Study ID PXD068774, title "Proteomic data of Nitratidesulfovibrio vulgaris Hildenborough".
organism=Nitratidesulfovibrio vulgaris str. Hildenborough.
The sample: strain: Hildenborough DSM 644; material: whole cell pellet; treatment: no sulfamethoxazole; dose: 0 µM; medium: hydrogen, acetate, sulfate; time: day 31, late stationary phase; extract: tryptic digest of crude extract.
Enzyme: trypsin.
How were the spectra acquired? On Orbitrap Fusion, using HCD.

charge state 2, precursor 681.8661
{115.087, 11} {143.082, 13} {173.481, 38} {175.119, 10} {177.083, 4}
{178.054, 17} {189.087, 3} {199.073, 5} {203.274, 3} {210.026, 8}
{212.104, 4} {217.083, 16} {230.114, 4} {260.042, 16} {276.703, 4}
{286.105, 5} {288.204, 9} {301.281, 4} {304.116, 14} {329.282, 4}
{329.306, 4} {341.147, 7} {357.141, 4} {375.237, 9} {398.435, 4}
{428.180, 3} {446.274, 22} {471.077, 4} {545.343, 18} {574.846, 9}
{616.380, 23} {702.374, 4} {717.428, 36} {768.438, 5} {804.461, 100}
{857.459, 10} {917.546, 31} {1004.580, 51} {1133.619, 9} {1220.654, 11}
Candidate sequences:
#1 AASESLSTAVASLR [high, 99%]
Elemental formula: C56H99N17O22; Calculated mass: 1361.7151 Da; Precursor error: +1.9 ppm; Explained intensity: 75%; Cleavages seen: 12 of 13; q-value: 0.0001; Protein: Arginine N-succinyltransferase, beta subunit, putative (DVU_1592, Q72BP2); Organism: Nitratidesulfovibrio vulgaris; Measured neutral mass: 1361.718 Da; Order not fixed by the main ion series: none
Fragment annotation:
175.119 y1
288.204 y2
375.237 y3
446.274 y4
545.343 y5
616.380 y6
717.428 y7
804.461 y8
917.546 y9
1004.580 y10
1133.619 y11
1220.654 y12
143.082 b2
230.114 b3
212.104 b3-H2O
341.147 b4-H2O
428.180 b5-H2O
115.087 a2
189.087 internal-ST
199.073 internal-SE-H2O
217.083 internal-SE
286.105 internal-SES-H2O
304.116 internal-SES